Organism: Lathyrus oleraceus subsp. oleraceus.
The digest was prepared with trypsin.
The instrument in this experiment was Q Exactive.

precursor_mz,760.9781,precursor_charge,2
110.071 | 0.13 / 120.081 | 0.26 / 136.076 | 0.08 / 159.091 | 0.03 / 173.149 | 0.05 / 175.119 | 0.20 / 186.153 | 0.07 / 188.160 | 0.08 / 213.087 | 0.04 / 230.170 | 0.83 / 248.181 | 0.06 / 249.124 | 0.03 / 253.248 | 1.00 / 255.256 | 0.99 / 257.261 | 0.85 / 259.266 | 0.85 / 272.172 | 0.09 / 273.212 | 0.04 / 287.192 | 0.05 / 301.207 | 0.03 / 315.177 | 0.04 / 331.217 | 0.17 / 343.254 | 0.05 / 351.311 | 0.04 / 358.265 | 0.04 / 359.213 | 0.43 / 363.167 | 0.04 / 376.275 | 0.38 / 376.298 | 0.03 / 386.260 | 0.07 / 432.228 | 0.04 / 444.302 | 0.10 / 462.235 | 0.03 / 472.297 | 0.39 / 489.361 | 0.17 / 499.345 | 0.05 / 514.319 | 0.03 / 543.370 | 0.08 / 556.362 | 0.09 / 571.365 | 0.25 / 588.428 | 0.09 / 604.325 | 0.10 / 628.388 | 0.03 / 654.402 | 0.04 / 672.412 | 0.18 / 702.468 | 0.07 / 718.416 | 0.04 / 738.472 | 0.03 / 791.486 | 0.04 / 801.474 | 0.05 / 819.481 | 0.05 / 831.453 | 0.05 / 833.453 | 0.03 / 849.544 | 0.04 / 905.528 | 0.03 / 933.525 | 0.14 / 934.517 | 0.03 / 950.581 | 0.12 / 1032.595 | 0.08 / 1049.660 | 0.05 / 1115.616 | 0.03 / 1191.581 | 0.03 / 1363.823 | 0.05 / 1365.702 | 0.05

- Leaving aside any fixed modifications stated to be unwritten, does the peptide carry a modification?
  Yes, namely a TMT 6/10/11-plex tag on the N-terminus and a TMT 6/10/11-plex tag on K9.

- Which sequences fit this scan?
  [+229.1629]-ELVTFNVLK[+229.1629] (confidence 99%)

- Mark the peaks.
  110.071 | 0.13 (?) / 120.081 | 0.26 (imm F) / 136.076 | 0.08 (?) / 159.091 | 0.03 (?) / 173.149 | 0.05 (?) / 175.119 | 0.20 (?) / 186.153 | 0.07 (?) / 188.160 | 0.08 (?) / 213.087 | 0.04 (?) / 230.170 | 0.83 (whole tag) / 248.181 | 0.06 (?) / 249.124 | 0.03 (?) / 253.248 | 1.00 (?) / 255.256 | 0.99 (?) / 257.261 | 0.85 (?) / 259.266 | 0.85 (?) / 272.172 | 0.09 (?) / 273.212 | 0.04 (?) / 287.192 | 0.05 (?) / 301.207 | 0.03 (?) / 315.177 | 0.04 (?) / 331.217 | 0.17 (a1) / 343.254 | 0.05 (?) / 351.311 | 0.04 (?) / 358.265 | 0.04 (y1-H2O) / 359.213 | 0.43 (b1) / 363.167 | 0.04 (int TFN) / 376.275 | 0.38 (y1) / 376.298 | 0.03 (?) / 386.260 | 0.07 (?) / 432.228 | 0.04 (?) / 444.302 | 0.10 (a2) / 462.235 | 0.03 (int VTFN) / 472.297 | 0.39 (b2) / 489.361 | 0.17 (y2) / 499.345 | 0.05 (?) / 514.319 | 0.03 (?) / 543.370 | 0.08 (a3) / 556.362 | 0.09 (?) / 571.365 | 0.25 (b3) / 588.428 | 0.09 (y3) / 604.325 | 0.10 (?) / 628.388 | 0.03 (?) / 654.402 | 0.04 (b4-H2O) / 672.412 | 0.18 (b4) / 702.468 | 0.07 (y4) / 718.416 | 0.04 (?) / 738.472 | 0.03 (?) / 791.486 | 0.04 (a5) / 801.474 | 0.05 (b5-H2O) / 819.481 | 0.05 (b5) / 831.453 | 0.05 (?) / 833.453 | 0.03 (?) / 849.544 | 0.04 (y5) / 905.528 | 0.03 (a6) / 933.525 | 0.14 (b6) / 934.517 | 0.03 (?) / 950.581 | 0.12 (y6) / 1032.595 | 0.08 (b7) / 1049.660 | 0.05 (y7) / 1115.616 | 0.03 (?) / 1191.581 | 0.03 (?) / 1363.823 | 0.05 (?) / 1365.702 | 0.05 (?)

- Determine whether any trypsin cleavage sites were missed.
  None present.

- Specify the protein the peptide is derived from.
  alpha-L-fucosidase (KIW84_057770, A0A9D4X6V1, Pisum sativum), residues 398 to 406.